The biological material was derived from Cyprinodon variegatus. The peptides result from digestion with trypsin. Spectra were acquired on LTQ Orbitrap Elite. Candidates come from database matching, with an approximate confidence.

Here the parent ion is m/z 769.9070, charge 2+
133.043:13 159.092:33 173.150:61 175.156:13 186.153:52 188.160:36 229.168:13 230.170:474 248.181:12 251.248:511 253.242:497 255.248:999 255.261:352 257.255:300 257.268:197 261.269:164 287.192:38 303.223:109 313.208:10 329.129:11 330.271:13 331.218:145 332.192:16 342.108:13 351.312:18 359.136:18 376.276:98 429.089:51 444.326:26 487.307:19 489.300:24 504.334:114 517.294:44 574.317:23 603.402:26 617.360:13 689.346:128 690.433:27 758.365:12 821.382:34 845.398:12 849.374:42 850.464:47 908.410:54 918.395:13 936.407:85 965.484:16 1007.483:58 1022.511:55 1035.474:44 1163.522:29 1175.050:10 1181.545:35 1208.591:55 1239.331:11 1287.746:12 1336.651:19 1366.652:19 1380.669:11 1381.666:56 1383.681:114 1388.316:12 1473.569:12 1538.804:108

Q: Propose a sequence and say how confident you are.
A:
1) (+229.16)-TWGDC(+57.02)SVQK(+229.16)	near certain

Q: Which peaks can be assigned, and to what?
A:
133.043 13 imm C(cam)
159.092 33 imm W
173.150 61 none
175.156 13 none
186.153 52 none
188.160 36 none
229.168 13 none
230.170 474 tag ion
248.181 12 none
251.248 511 none
253.242 497 none
255.248 999 none
255.261 352 none
257.255 300 none
257.268 197 none
261.269 164 none
287.192 38 none
303.223 109 a1
313.208 10 none
329.129 11 none
330.271 13 none
331.218 145 b1
332.192 16 none
342.108 13 none
351.312 18 none
359.136 18 internal WGD
376.276 98 y1
429.089 51 none
444.326 26 none
487.307 19 y2-17
489.300 24 a2
504.334 114 y2
517.294 44 b2
574.317 23 b3
603.402 26 y3
617.360 13 none
689.346 128 b4
690.433 27 y4
758.365 12 none
821.382 34 a5
845.398 12 none
849.374 42 b5
850.464 47 y5
908.410 54 a6
918.395 13 b6-18
936.407 85 b6
965.484 16 y6
1007.483 58 a7
1022.511 55 y7
1035.474 44 b7
1163.522 29 none
1175.050 10 none
1181.545 35 none
1208.591 55 y8
1239.331 11 none
1287.746 12 none
1336.651 19 none
1366.652 19 none
1380.669 11 none
1381.666 56 none
1383.681 114 none
1388.316 12 none
1473.569 12 none
1538.804 108 parent

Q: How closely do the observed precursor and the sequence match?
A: The m/z calculates to 769.9055, so the error is +1.9 ppm.

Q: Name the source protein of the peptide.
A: Serine--tRNA ligase, cytoplasmic (A0A3Q2ECX2), residues 158 to 166.